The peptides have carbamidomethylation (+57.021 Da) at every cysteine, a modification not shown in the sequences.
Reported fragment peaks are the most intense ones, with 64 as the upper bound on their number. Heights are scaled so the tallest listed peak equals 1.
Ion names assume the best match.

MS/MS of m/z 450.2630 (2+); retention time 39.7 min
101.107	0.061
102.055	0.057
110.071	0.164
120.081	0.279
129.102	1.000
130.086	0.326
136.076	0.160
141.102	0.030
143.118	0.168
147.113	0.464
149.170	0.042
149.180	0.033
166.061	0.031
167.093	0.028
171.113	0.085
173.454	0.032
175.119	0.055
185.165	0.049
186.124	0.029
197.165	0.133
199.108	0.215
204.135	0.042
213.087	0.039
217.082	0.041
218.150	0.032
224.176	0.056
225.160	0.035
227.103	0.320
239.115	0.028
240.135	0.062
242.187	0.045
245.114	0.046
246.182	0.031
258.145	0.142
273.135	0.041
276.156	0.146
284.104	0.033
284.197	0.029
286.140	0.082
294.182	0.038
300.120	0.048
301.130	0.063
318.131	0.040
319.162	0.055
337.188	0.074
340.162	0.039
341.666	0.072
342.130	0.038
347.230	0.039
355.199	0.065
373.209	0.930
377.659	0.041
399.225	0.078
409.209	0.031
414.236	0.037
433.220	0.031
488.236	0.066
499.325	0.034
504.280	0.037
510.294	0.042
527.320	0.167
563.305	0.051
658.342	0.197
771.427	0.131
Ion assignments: 147.11 = y1 +K, 276.16 = y2 +E, 373.21 = y3 +P, 488.24 = y4 +D, 658.34 = y6 +GL, 771.43 = y7 +L, 242.19 = b2 +KL, 527.32 = b5 +GLD, 129.10 = y1-H2O, 130.09 = y1-NH3, 258.15 = y2-H2O, 355.20 = y3-H2O, 224.18 = b2-H2O, 225.16 = b2-NH3, 510.29 = b5-NH3, 101.11 = a1, 499.33 = a5, 143.12 = internal LG-CO, 171.11 = internal LG, 199.11 = internal PE-CO, 213.09 = internal DP, 227.10 = internal PE, 284.20 = internal LGL, 286.14 = internal GLD, 342.13 = internal DPE, 399.23 = internal LGLD, 102.06 = imm. E
Interpretation: KLGLDPEK
How sure: firm
Monoisotopic mass: 898.5124 Da
Bonds covered: 6 of 7
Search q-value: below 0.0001
Observed mass: 898.511 Da
Stretches of unproven order: G3-L4

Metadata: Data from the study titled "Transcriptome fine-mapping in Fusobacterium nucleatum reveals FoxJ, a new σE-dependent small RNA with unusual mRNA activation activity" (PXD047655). Taxon: Fusobacterium nucleatum subsp. nucleatum ATCC 23726. Experimental condition: strain: ATCC 23726; material: cells; genome: NZ_CP028109.1. Cleaved with trypsin. Acquired on Orbitrap Fusion with HCD.